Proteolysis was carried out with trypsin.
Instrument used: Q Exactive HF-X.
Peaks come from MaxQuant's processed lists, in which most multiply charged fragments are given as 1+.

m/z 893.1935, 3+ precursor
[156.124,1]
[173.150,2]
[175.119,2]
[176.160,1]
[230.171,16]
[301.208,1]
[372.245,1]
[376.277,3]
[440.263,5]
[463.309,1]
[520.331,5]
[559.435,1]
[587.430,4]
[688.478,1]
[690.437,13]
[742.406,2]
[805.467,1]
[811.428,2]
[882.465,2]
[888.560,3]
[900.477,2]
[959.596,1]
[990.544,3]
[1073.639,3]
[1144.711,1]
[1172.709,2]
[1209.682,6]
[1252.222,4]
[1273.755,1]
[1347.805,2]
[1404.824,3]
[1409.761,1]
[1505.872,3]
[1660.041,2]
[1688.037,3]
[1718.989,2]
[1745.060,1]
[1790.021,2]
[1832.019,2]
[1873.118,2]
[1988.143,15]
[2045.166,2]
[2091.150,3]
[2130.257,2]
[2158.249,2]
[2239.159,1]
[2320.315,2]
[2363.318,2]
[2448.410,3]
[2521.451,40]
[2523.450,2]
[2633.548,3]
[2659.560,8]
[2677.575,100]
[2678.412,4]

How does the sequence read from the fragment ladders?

A neutral mass of 2676.559 Da follows from the precursor at m/z 893.1935 with charge 3+.

y fragments, read from the C-terminus, starting with one water and one proton (19.018):
y1 376.277: +357.259 = K(+229.16)
y2 463.309: +87.032 = S
y3 520.331: +57.022 = G
y5 690.437: +170.106 = a gap that fits A + V, or G + L/I (order open)
y6 805.467: +115.030 = D
y8 990.544: +185.077 = a gap that fits A + N, or G + Q (order open)
y9 1347.805: +357.261 = K(+229.16)
y10 1404.824: +57.019 = G
y11 1505.872: +101.048 = T
y ion 1718.989: +213.117 = a gap that fits G + R, or N + V (order open)
y ion 1790.021: +71.032 = A
y ion 2091.150: +301.129 = an unread stretch
MH+ minus the last y ion: 586.42 = K(+229.16) with the terminal +229.16

b-ion ladder, read starting at the N-terminus, from a single proton (1.007):
b1 587.430: +586.423 = K(+229.16) with the terminal +229.16
b2 688.478: +101.048 = T
b4 888.560: +200.082 = a gap that fits A + E (order open)
b5 959.596: +71.036 = A
b ion 1073.639: +114.043 = possibly N, or G + G
b ion 1172.709: +99.070 = V
b ion 1273.755: +101.046 = T
b ion 1688.037: +414.282 = a gap that fits G + K(+229.16) (order open)
b ion 1745.060: +57.023 = G
b ion 1873.118: +128.058 = Q
b ion 1988.143: +115.025 = D
b ion 2045.166: +57.023 = G
b ion 2158.249: +113.083 = L/I
The whole peptide (MH+ - H2O) lies 501.31 above the last b ion, matching an unread stretch

From these steps alone: (tmt)-K(tmt)T{200.082}A{114.043}VTGK(tmt)GQDGLGSK(tmt). L = Leu or Ile.

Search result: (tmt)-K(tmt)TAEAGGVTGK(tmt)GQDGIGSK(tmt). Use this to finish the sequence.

200.082: AE, 200.080 by calculation
114.043: GG, 114.043 by calculation
Peptide mass: 2676.558 Da (calculated).

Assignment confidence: 99%
Labelled peaks: 230.171 -> cleaved tag; 376.277 -> y1; 463.309 -> y2; 520.331 -> y3; 559.435 -> a1; 587.430 -> b1; 688.478 -> b2; 690.437 -> y5; 805.467 -> y6; 888.560 -> b4; 959.596 -> b5; 990.544 -> y8; 1073.639 -> b7; 1144.711 -> a8; 1172.709 -> b8; 1273.755 -> b9; 1347.805 -> y9; 1404.824 -> y10; 1505.872 -> y11; 1660.041 -> a11; 1688.037 -> b11; 1718.989 -> y14; 1745.060 -> b12; 1790.021 -> y15; 1873.118 -> b13; 1988.143 -> b14; 2045.166 -> b15; 2091.150 -> y18; 2130.257 -> a16; 2158.249 -> b16; 2677.575 -> precursor